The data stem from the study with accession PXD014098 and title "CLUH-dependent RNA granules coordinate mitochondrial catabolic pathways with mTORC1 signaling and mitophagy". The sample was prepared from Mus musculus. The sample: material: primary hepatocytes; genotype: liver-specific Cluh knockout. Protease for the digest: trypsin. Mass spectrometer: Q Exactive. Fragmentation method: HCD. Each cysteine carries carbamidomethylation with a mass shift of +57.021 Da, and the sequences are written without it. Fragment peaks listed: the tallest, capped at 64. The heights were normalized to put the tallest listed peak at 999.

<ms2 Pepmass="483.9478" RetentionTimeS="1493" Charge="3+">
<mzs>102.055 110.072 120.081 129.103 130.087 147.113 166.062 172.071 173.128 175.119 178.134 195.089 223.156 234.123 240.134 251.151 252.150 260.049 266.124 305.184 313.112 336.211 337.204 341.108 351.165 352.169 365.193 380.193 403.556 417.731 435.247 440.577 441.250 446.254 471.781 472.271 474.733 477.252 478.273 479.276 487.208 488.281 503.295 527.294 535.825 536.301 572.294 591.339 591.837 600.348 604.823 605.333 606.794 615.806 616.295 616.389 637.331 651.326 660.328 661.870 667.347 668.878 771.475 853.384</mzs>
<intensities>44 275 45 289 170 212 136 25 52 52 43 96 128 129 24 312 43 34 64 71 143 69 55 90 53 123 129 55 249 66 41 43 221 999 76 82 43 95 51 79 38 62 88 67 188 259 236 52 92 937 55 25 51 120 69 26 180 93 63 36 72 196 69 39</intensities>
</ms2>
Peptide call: LHEARAGVLAERK
Confidence: secure, 99%
Modified residues: none | Molecular formula: C62H108N22O18 | Theoretical neutral mass: 1448.8212 Da | Precursor error: +0.3 ppm | Intensity explained: 52% | Bond coverage: 6 of 12 | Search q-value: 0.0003 | From protein: Small ribosomal subunit protein mS26 (Mrps26, Q80ZS3) | Residues: 82-94 | Precursor neutral mass: 1448.822 Da | Stretches of unproven order: A4-V8, A10-R12
Fragment annotation: {"102.055": "immonium E", "110.072": "immonium H", "129.103": "y1-18", "130.087": "y1-17", "147.113": "y1", "223.156": "a2", "251.151": "b2", "252.150": "y4^2+", "380.193": "b3", "417.731": "b8^2+", "446.254": "y12^3+", "478.273": "precursor-17^3+", "503.295": "y4", "535.825": "y10^2+", "591.339": "y11-18^2+", "591.837": "y11-17^2+", "600.348": "y11^2+", "668.878": "y12^2+"}